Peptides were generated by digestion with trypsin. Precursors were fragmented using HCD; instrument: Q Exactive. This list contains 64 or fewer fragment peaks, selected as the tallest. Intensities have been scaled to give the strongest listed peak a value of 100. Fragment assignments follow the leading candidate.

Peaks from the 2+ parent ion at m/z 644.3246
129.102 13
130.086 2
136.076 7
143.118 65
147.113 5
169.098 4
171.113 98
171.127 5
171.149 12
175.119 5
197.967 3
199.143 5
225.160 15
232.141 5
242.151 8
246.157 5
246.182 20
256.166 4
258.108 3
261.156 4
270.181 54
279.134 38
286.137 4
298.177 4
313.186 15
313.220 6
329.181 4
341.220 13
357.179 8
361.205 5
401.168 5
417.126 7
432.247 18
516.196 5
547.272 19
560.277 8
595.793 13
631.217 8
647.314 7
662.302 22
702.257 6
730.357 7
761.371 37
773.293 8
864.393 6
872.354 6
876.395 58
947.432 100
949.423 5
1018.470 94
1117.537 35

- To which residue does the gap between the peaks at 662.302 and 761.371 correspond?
  Subtraction gives 99.069, which matches the residue mass of valine (V) (99.068).

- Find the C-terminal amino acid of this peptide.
  Lysine, i.e. K.

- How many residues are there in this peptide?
  The peptide has 13 residues.

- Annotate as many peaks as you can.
  147.113 → y1
246.182 → y2
361.205 → y3
432.247 → y4
547.272 → y5
662.302 → y6
761.371 → y7
876.395 → y8
947.432 → y9
1018.470 → y10
1117.537 → y11
171.113 → b2
270.181 → b3
341.220 → b4
129.102 → y1-H2O
130.086 → y1-NH3
143.118 → a2
171.149 → int VV-CO
199.143 → int VV
242.151 → int VAA
258.108 → int AAD
357.179 → int VAAD
401.168 → int ADVD
417.126 → int DDAD

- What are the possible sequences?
  AVVAADVDDADVK
Chance of being right: 99%

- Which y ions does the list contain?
  y1, y2, y3, y4, y5, y6, y7, y8, y9, y10 and y11.

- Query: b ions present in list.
  b2, b3 and b4.

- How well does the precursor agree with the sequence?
  Calc. m/z 644.3250, error -0.6 ppm.

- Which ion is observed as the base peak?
  The ion at m/z 947.432 is y9, corresponding to the last 9 residues (ADVDDADVK), charge 1+.